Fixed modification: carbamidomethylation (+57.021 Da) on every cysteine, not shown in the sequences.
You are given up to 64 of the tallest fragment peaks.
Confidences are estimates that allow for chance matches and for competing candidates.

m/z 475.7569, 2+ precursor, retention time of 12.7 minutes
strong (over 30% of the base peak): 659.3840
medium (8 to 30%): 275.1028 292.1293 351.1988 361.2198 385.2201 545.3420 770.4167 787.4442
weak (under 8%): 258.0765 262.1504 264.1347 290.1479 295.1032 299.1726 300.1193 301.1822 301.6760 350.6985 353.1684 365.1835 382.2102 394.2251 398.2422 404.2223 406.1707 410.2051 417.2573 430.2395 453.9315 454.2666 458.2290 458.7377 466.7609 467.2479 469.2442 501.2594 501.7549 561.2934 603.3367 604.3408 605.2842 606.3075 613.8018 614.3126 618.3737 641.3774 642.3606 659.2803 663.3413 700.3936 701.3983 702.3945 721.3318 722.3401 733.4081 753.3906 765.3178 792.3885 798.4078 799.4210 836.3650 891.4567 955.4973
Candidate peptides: {"YQNAIVSR": "almost certain"}
Mods: none
Chemical formula: C41H67N13O13
Theoretical neutral mass: 949.4981 Da
Error: +1.2 ppm
Share of listed intensity explained: 65%
Bond coverage: 5 of 7
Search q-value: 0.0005
Organism: Myxococcus xanthus
Ions assigned: 659.3840 = y6, 292.1293 = b2, 770.4167 = y7-NH3, 545.3420 = y5, 361.2198 = y3, 275.1028 = b2-NH3, 787.4442 = y7, 385.2201 = y7-H2O^2, 262.1504 = y2, 467.2479 = p-NH3^2, 642.3606 = y6-NH3, 406.1707 = b3, 299.1726 = int(NAI), 394.2251 = y7^2, 641.3774 = y6-H2O, 398.2422 = int(NAIV), 264.1347 = a2

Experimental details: The biological material was derived from Myxococcus xanthus DK 1622. Sample conditions: strain: DK1622 background; material: cells. The protease here was trypsin. Recorded with HCD fragmentation (instrument: Orbitrap Exploris 480).